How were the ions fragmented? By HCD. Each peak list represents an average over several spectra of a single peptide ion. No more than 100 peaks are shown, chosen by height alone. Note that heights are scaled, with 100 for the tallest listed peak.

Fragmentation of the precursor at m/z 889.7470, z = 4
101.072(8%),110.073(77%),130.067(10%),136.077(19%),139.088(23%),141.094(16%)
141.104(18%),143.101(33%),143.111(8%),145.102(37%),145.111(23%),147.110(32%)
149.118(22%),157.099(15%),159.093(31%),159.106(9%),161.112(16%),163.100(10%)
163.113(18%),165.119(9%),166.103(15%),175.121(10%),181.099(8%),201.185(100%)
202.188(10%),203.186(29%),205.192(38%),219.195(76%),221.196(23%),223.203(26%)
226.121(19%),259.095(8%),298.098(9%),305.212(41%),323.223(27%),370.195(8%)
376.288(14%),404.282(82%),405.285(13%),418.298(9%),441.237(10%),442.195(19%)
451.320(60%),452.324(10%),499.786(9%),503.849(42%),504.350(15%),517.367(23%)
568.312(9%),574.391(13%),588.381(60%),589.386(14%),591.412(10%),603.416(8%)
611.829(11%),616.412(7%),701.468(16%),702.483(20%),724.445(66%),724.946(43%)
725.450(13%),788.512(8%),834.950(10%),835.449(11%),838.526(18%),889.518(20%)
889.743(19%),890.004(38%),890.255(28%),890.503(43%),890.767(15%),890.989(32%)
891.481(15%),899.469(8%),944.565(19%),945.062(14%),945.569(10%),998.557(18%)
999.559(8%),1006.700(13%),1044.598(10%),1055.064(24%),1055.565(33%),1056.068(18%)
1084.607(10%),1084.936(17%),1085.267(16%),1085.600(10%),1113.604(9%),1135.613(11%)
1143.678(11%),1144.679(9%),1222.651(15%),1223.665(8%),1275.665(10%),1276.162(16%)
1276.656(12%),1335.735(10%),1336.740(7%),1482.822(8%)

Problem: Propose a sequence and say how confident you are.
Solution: (itraq8)-VLGK(itraq8)PQTDPTLEWFLSHC(cam)HIHK(itraq8) (firm)

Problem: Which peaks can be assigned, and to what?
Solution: 101.072: immonium Q | 110.073: immonium H | 159.093: immonium W | 226.121: internal PQ | 298.098: internal HC(cam) | 305.212: cleaved tag | 376.288: a1 | 404.282: b1 | 405.285: b1 M+1 | 441.237: internal PTLE | 442.195: internal PQTD | 451.320: y1 | 452.324: y1 M+1 | 499.786: y5²⁺ | 503.849: b4²⁺ | 504.350: b4²⁺ M+1 | 517.367: b2 | 568.312: y6²⁺ | 574.391: b3 | 588.381: y2 | 589.386: y2 M+1 | 603.416: internal LGK(itraq8) | 611.829: y7²⁺ | 616.412: b6²⁺ | 701.468: y3 | 724.445: b8²⁺ | 724.946: b8²⁺ M+1 | 725.450: b8²⁺ M+2 | 834.950: y10²⁺ | 835.449: y10²⁺ M+1 | 838.526: y4 | 889.743: parent⁴⁺ | 890.004: parent⁴⁺ M+1 | 890.255: parent⁴⁺ M+2 | 890.503: parent⁴⁺ M+3 | 899.469: y11²⁺ | 944.565: b12²⁺ | 945.062: b12²⁺ M+1 | 945.569: b12²⁺ M+2 | 998.557: y5 | 999.559: y5 M+1 | 1006.700: b4 | 1055.064: y14²⁺ | 1055.565: y14²⁺ M+1 | 1056.068: y14²⁺ M+2 | 1135.613: y6 | 1222.651: y7 | 1223.665: y7 M+1 | 1275.665: y18²⁺ | 1276.162: y18²⁺ M+1 | 1276.656: y18²⁺ M+2 | 1335.735: y8 | 1336.740: y8 M+1 | 1482.822: y9

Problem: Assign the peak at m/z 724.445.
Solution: That's b8²⁺ at m/z 724.445, in other words the first 8 residues (VLGKPQTD), charge 2+.